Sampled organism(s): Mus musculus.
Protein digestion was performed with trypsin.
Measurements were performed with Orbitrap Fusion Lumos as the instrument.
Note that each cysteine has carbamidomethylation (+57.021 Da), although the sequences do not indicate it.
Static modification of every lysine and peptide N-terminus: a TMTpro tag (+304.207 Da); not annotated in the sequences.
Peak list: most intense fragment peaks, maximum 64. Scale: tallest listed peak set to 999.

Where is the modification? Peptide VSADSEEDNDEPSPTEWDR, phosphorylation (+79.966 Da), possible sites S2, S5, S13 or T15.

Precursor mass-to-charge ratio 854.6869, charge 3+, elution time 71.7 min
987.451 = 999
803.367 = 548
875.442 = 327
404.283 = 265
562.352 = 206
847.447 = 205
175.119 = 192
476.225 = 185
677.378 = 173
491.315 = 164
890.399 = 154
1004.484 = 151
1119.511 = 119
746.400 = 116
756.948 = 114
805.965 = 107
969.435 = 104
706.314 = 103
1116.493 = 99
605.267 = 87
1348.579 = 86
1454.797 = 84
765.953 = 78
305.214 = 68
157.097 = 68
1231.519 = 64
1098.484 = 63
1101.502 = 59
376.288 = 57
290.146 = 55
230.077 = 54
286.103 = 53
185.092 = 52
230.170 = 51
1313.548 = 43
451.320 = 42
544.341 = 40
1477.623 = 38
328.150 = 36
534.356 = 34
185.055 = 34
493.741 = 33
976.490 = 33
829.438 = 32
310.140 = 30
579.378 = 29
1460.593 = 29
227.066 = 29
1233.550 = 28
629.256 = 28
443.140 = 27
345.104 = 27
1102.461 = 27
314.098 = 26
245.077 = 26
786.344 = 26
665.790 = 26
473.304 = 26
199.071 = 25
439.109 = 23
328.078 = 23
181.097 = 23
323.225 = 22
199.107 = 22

b2 at 491.315, b3 at 562.352 and b4 at 677.378: consistent with S5, not with S2. What is seen for y7 at 890.399, y8 at 987.451 and y9 at 1116.493 fits S5 and does not fit S13. The fragment evidence, y6 at 803.367, y7 at 890.399 and y8 at 987.451, agrees with S5 but not with T15. S5 is the modified position, so the peptide reads VSADS(ph)EEDNDEPSPTEWDR.

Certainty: secure, 99%
Ions assigned:
- int PS-CO, 157.097
- y1, 175.119
- int PT-H2O, 181.097
- int PS, 185.092
- int PT, 199.107
- int ED-H2O, 227.066
- int DN, 230.077
- int ED, 245.077
- y2, 290.146
- tag ion, 305.214
- int PTE-H2O, 310.140
- int PTE, 328.150
- int DND, 345.104
- a1, 376.288
- b1, 404.283
- b2-H2O, 473.304
- y3, 476.225
- b2, 491.315
- a3, 534.356
- b3-H2O, 544.341
- b3, 562.352
- y4, 605.267
- int PTEWD, 629.256
- b4, 677.378
- y5, 706.314
- b5-H3PO4, 746.400
- y6-NH3, 786.344
- y6, 803.367
- b6-H3PO4, 875.442
- y7, 890.399
- y8-H2O, 969.435
- y8, 987.451
- b7-H3PO4, 1004.484
- y9-H2O, 1098.484
- b7, 1102.461
- y9, 1116.493
- b8-H3PO4, 1119.511
- y10, 1231.519
- b9-H3PO4, 1233.550
- b10-H3PO4, 1348.579
- y12, 1460.593
- b11-H3PO4, 1477.623